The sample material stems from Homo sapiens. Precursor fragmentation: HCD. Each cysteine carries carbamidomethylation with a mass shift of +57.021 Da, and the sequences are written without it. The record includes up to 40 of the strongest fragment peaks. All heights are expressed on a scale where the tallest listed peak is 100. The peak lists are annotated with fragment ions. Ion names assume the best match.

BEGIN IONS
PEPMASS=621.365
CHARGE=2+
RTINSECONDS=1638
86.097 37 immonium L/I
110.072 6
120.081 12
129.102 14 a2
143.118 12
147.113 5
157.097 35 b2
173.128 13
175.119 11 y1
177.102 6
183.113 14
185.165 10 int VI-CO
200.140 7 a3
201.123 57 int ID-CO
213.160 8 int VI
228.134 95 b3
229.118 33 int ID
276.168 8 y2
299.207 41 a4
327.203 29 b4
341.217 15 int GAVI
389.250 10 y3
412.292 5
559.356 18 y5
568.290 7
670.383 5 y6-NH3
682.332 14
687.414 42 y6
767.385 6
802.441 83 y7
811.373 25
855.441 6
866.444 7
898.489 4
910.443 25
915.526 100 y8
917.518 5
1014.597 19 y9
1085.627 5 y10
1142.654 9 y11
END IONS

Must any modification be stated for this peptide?
No, none to report.

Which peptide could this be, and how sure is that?
VGAVIDQGLITR [99%]